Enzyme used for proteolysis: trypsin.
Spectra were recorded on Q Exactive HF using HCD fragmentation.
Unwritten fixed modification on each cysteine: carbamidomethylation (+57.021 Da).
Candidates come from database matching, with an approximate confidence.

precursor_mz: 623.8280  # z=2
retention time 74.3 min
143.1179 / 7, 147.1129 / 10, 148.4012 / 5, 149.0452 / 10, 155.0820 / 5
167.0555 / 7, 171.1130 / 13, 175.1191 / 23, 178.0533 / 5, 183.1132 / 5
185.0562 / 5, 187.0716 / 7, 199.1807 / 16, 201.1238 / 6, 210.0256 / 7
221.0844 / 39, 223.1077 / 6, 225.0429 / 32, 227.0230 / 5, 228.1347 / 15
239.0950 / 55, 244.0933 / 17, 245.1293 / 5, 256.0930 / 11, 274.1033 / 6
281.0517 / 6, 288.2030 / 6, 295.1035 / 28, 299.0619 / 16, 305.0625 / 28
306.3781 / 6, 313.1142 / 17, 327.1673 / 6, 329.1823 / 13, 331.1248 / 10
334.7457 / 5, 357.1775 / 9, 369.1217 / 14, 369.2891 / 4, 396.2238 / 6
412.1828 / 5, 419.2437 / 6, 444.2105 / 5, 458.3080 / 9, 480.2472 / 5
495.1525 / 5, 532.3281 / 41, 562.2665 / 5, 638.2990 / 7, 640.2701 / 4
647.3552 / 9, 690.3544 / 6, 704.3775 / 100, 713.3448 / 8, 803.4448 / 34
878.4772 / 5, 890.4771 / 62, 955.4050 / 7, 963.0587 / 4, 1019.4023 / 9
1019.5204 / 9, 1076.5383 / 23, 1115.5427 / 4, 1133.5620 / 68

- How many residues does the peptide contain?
  The peptide has 12 residues.

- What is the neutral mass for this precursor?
  1245.641 Da [(m/z − 1.00728) × 2].

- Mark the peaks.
  143.1179 (a(2)); 171.1130 (b(2)); 175.1191 (y(1)); 187.0716 (internal GE); 228.1347 (b(3)); 244.0933 (internal GGE); 256.0930 (internal GES-H2O); 274.1033 (internal GES); 288.2030 (y(2)); 329.1823 (a(4)); 331.1248 (internal GGES); 357.1775 (b(4)); 419.2437 (y(3)); 444.2105 (b(5)); 532.3281 (y(4)); 647.3552 (y(5)); 704.3775 (y(6)); 803.4448 (y(7)); 890.4771 (y(8)); 1019.5204 (y(9)); 1076.5383 (y(10)); 1115.5427 (y(11)-H2O); 1133.5620 (y(11))

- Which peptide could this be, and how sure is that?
  IGGESVGDLMIR [confident, 99%]

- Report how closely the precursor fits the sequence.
  Theory gives m/z 623.8266; the error is then +2.2 ppm.

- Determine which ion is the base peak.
  m/z 704.3775 corresponds to y(6), i.e. the last 6 residues (GDLMIR), charge 1+.

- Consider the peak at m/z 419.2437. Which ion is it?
  m/z 419.2437 is due to y(3), that is, the last 3 residues (MIR), charge 1+.

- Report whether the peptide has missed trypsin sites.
  No, none.